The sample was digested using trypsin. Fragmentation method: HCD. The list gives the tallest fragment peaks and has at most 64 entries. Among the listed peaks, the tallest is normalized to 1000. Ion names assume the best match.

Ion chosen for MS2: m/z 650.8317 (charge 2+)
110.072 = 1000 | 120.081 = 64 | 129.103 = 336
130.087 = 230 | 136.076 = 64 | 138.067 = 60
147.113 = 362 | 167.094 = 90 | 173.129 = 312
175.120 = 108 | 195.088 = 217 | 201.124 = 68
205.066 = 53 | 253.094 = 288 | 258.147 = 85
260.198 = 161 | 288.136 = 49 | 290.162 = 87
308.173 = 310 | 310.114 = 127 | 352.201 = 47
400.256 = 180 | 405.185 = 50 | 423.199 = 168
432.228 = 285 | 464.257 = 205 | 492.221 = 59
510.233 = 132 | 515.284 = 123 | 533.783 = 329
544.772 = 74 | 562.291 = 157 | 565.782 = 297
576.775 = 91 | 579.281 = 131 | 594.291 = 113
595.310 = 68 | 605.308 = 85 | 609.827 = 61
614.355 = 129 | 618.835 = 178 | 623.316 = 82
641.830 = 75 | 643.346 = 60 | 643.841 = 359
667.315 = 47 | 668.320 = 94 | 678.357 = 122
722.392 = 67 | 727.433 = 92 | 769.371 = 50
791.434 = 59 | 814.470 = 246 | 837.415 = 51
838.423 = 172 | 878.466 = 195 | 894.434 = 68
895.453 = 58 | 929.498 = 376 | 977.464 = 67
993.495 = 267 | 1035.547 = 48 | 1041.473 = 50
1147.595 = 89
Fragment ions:
- imm(H), 110.072
- y1-H2O+, 129.103
- y1-NH3+, 130.087
- y1+, 147.113
- int GH-CO, 167.094
- int SL-CO, 173.129
- int GH, 195.088
- int SL, 201.124
- int GM[+15.9949], 205.066
- int HD, 253.094
- y2+, 260.198
- b3-H2O+, 290.162
- b3+, 308.173
- int GHD, 310.114
- y4-CH4SO+, 400.256
- b4-H2O+, 405.185
- b4+, 423.199
- y4+, 464.257
- b5-H2O+, 492.221
- b5+, 510.233
- y5-CH4SO+, 515.284
- y10-CH4SO++, 533.783
- y11-CH4SO++, 562.291
- y10++, 565.782
- y5+, 579.281
- y11++, 594.291
- b6-H2O+, 605.308
- y6-CH4SO+, 614.355
- p-CH4SO++, 618.835
- b6+, 623.316
- p-H2O++, 641.830
- y6+, 678.357
- b7+, 722.392
- y7-CH4SO+, 727.433
- y7+, 791.434
- y8-CH4SO+, 814.470
- b8+, 837.415
- y8+, 878.466
- b9+, 894.434
- y9-CH4SO+, 929.498
- y9+, 993.495
- b10+, 1041.473
Top candidate: LGHDSLVDGM[+15.9949]LK - high, 99%
Error: -0.3 ppm
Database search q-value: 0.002
Order not shown by the fragments: none